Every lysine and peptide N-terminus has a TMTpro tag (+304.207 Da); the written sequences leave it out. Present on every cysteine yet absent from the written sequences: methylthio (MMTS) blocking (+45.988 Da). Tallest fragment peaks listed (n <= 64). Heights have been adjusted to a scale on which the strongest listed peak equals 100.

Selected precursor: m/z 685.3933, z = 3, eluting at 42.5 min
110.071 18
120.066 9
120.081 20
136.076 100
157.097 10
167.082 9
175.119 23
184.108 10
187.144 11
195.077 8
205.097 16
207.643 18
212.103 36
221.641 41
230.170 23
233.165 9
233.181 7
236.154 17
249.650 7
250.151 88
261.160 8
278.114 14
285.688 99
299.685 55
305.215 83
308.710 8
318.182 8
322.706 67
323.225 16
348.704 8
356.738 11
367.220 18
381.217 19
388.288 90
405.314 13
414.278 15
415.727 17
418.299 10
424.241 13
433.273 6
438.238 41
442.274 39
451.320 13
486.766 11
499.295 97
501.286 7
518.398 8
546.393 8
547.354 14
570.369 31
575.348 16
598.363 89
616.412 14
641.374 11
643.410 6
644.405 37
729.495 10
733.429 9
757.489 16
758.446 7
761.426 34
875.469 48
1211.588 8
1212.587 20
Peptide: HGVYNPNKIFGVT
Conf.: very likely
Share of listed intensity explained: 64% | Backbone bonds with an ion: 7 of 12 | Source protein: Malate dehydrogenase, mitochondrial (MDH2, P40926) | Peptide ends: one end was not made by the enzyme | Order not fixed by the main ion series: N7-V12
Explained peaks:
y1 +T 120.07
b1 +H 442.27
b1^2 221.64
b2 +G 499.30
b2^2 250.15
b3 +V 598.36
b3^2 299.69
b4 +Y 761.43
b4^2 381.22
b5 +N 875.47
b5^2 438.24
b6^2 +P 486.77
a1 414.28
a3 570.37
a4 733.43
int. GV 157.10
int. NP-CO 184.11
int. FG 205.10
int. NP 212.10
int. IF-CO 233.17
int. IF 261.16
int. YN 278.11
int. IFG 318.18
int. KI-CO 518.40
int. KI 546.39
int. NK 547.35
int. PNK 644.41
int. PNKI 757.49
int. NPNK 758.45
immonium H 110.07
immonium F 120.08
immonium Y 136.08
tag ion 305.22

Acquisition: The biological source of the sample is Homo sapiens. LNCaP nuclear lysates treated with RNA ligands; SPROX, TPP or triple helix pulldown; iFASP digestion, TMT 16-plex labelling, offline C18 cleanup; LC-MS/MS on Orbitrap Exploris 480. Sample details: strain: LNCaP; material: nuclear lysate. Peptides were produced with trypsin as the protease. The spectra come from Orbitrap Exploris 480, and fragmentation was by HCD.